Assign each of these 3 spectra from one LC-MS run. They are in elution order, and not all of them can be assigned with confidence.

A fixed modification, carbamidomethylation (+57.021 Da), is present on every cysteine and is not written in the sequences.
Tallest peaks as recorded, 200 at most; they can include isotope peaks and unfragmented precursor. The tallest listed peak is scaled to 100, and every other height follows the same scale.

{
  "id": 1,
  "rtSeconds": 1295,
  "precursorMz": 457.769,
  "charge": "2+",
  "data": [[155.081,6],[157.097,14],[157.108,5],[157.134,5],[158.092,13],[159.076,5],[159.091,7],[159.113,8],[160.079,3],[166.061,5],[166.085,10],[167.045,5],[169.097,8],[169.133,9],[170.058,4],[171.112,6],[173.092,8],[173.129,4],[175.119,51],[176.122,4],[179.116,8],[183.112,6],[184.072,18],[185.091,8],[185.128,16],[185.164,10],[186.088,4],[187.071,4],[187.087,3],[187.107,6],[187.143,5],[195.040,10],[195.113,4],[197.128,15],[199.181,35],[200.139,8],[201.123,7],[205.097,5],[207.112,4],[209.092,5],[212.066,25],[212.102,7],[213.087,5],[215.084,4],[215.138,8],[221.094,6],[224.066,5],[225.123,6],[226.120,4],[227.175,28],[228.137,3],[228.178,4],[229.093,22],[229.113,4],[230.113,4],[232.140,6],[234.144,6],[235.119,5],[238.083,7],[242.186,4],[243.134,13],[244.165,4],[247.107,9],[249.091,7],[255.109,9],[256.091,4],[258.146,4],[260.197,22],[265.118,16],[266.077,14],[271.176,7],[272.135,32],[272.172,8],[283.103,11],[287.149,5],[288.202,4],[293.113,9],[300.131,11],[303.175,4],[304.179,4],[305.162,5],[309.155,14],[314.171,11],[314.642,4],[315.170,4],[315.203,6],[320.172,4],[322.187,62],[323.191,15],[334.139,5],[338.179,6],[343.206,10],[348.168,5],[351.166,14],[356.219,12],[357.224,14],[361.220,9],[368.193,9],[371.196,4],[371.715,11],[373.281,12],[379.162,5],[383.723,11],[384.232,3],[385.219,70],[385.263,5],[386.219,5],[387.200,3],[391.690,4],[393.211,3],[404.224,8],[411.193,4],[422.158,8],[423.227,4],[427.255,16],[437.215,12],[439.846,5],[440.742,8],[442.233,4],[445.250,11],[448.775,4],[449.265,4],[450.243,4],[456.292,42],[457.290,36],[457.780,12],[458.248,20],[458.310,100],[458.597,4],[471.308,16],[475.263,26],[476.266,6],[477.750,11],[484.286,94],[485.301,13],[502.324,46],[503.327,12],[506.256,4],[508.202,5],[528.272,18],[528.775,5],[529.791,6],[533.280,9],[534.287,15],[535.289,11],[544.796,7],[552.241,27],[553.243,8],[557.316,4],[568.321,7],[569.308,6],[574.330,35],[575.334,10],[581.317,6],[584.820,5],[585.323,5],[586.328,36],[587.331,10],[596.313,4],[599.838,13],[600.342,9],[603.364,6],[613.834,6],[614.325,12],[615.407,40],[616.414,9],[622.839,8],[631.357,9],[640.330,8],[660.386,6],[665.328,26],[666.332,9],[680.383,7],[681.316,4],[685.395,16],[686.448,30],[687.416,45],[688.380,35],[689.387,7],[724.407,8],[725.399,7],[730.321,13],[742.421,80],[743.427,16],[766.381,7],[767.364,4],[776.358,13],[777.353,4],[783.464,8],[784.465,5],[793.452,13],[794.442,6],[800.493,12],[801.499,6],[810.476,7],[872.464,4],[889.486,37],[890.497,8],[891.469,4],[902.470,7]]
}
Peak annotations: 260.197 = y2, 373.281 = y3, 502.324 = y4, 615.407 = y5, 686.448 = y6, 800.493 = y7, 229.093 = b2, 300.131 = b3, 242.186 = y2-H2O, 485.301 = y4-NH3, 783.464 = y7-NH3, 212.066 = b2-NH3, 283.103 = b3-NH3, 272.135 = a3, 503.327 = y4 iso1, 616.414 = y5 iso1, 784.465 = y7-NH3 iso1, 801.499 = y7 iso1
Sequences that fit:
1. NNAIELIK [probable, 95%]
Share of listed intensity explained: 13%
Probably mixed in: RDIVFGVDRPAK (3+, m/z 458.26): 315.203 = y3, 385.219 = b3, 484.286 = b4, 586.328 = y5, 631.357 = b5, 685.395 = y6, 688.380 = b6, 742.421 = y7, 889.486 = y8, 902.470 = b8

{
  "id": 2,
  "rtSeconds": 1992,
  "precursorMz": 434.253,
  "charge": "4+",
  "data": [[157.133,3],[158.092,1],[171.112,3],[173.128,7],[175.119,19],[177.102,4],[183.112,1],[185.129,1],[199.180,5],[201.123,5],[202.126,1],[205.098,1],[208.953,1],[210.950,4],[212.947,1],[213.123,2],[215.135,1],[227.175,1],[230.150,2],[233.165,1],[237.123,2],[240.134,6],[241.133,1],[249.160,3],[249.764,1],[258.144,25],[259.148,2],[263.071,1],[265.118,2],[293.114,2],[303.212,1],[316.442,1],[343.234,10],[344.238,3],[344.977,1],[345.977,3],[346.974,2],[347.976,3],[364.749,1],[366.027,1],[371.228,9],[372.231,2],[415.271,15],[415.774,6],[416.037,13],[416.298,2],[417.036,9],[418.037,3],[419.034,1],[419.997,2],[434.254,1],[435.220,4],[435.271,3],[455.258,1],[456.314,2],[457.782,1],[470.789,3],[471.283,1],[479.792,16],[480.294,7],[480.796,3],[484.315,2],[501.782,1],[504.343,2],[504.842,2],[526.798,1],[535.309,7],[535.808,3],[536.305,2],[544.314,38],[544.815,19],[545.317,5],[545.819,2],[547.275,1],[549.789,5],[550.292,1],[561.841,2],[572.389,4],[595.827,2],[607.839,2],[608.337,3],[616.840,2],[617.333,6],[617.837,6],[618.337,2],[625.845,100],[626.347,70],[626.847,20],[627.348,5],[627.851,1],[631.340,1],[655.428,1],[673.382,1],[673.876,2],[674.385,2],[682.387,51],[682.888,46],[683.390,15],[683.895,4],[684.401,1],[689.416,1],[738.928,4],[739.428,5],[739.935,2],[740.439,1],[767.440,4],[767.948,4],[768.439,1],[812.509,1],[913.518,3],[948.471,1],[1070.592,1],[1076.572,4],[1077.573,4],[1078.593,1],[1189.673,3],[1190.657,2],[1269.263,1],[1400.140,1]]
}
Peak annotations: 303.212 = y2, 625.845 = y11++, 682.387 = y12++, 455.258 = y12+++, 738.928 = y13++, 767.440 = y14++, 201.123 = b2, 258.144 = b3, 371.228 = b4, 484.315 = b5, 616.840 = y11-H2O++, 617.333 = y11-NH3++, 673.382 = y12-H2O++, 673.876 = y12-NH3++, 183.112 = b2-H2O, 240.134 = b3-H2O, 173.128 = a2, 230.150 = a3, 343.234 = a4, 456.314 = a5, 434.254 = parent++++, 171.112 = GI internal, 199.180 = IL-CO internal, 227.175 = IL internal, 265.118 = YE-CO internal, 293.114 = YE internal, 202.126 = b2 iso1, 259.148 = b3 iso1, 344.238 = a4 iso1, 372.231 = b4 iso1, 617.837 = y11-NH3++ iso1, 618.337 = y11-NH3++ iso2, 626.347 = y11++ iso1, 626.847 = y11++ iso2, 627.348 = y11++ iso3, 682.888 = y12++ iso1, 683.390 = y12++ iso2, 683.895 = y12++ iso3, 739.428 = y13++ iso1, 739.935 = y13++ iso2, 740.439 = y13++ iso3, 767.948 = y14++ iso1
Sequences that fit:
1. LSGILMGGVVIVYERK [favoured, 70%]

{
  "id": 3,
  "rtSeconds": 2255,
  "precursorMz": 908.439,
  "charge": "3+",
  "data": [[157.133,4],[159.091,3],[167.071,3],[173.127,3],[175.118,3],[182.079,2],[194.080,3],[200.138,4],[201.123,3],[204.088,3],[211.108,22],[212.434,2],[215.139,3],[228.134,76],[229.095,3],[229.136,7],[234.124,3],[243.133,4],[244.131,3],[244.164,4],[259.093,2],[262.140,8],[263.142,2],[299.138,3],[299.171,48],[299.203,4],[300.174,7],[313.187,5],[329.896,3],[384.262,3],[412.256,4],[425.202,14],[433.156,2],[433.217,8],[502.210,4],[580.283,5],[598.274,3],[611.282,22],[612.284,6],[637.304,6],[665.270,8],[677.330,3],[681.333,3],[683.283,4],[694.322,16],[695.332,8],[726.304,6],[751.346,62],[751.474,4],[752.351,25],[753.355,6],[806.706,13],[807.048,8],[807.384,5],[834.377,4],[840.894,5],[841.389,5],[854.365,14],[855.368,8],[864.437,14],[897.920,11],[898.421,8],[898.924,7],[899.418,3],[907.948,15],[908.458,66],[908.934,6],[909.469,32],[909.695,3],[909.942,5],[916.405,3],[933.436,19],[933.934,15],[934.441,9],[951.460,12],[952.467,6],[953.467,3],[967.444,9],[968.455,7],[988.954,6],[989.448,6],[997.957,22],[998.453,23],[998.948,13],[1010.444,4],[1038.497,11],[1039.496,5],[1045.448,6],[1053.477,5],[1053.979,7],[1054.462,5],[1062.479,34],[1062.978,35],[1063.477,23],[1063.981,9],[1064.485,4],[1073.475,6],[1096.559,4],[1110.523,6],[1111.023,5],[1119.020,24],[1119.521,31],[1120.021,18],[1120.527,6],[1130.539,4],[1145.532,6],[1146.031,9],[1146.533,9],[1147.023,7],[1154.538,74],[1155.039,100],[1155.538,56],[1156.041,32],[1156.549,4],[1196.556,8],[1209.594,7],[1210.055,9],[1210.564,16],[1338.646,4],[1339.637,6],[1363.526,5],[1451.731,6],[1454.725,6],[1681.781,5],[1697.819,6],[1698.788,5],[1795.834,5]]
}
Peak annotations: nothing assigned
Sequences that fit: not identified

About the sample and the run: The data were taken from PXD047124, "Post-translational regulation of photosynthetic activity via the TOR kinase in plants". Organism(s): Nicotiana benthamiana. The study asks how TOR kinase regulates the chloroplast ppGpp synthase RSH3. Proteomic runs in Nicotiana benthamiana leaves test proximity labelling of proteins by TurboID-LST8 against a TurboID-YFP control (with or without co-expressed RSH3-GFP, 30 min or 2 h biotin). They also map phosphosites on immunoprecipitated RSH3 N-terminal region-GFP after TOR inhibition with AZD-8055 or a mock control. The sample: material: leaf. Digestion of the proteins employed trypsin. Acquisition details: instrument Q Exactive, fragmentation HCD.